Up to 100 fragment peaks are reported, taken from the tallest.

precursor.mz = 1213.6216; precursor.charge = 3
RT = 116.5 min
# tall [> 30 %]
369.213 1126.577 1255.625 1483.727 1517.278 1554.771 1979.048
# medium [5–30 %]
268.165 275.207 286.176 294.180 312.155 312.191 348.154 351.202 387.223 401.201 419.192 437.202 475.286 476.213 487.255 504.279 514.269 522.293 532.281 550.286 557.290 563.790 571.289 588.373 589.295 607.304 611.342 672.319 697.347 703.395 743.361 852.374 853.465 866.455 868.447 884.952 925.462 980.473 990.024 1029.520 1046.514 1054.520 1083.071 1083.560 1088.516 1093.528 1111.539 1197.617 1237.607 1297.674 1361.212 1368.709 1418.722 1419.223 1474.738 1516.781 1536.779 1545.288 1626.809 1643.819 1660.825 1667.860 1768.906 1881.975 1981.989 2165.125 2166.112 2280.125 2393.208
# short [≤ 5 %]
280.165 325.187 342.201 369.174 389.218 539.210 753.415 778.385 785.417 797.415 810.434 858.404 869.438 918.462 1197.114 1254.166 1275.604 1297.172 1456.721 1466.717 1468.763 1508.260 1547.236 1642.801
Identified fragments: 1126.577: y9, 1979.048: y17, 1554.771: y13, 1517.278: y27^2 M+1, 369.213: b4-H2O, 1255.625: y10, 1483.727: y12, 1545.288: y28^2, 1768.906: y15, 2166.112: y18 M+1, 1368.709: y11, 294.180: PIT-H2O internal, 1667.860: y14, 1419.223: y25^2 M+1, 1516.781: y27^2, 2165.125: y18, 611.342: PITLAD internal, 990.024: y17^2, 588.373: y5, 1083.071: y18^2, 532.281: b5-H2O, 268.165: b3-H2O, 286.176: b3, 1361.212: y24^2, 589.295: b6-H2O, 312.191: PIT internal, 703.395: y6, 275.207: y2, 1474.738: b15, 1536.779: y13-H2O, 2280.125: y19, 866.455: y7, 475.286: y4, 522.293: a5, 1197.617: y20^2 M+1, 563.790: y9^2, 1418.722: y25^2, 387.223: b4, 312.155: PVD internal, 550.286: b5, 1297.674: y22^2 M+1, 1660.825: b16, 884.952: y15^2, 1237.607: y10-H2O, 1626.809: y29^2, 2393.208: y20, 607.304: b6, 1881.975: y16, 401.201: TLAD internal, 1046.514: b11, 1029.520: y8, 419.192: TYGP internal, 369.174: GPVD internal, 1197.114: y20^2, 539.210: PYYD internal, 785.417: b8-H2O, 918.462: b9, 1642.801: b16-H2O, 342.201: LLD internal, 1297.172: y22^2, 1508.260: y27-NH3^2, 1466.717: y12-NH3, 1456.721: b15-H2O
Proposed sequence: ALTTYGPVDGASLLDWPITLADLEPYYDLAEKK (high)
Modified residues: none
Chemical formula: C169H256N36O53
Calculated mass: 3637.8443 Da
Bond coverage: 25 of 32
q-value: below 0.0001
Protein match: Glucose-methanol-choline oxidoreductase (Pden_4710, A1BB77)
Residues: 114-146
Protein's organism: Paracoccus denitrificans
Order not shown by the fragments: A1-T3, P7-V8, G10-A11, S12-L13, A30-E31

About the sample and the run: Source organism: Paracoccus denitrificans SD1. Sample conditions: material: cells. Digested with trypsin. Fragmentation was carried out by HCD, with Orbitrap Exploris 480 as the instrument.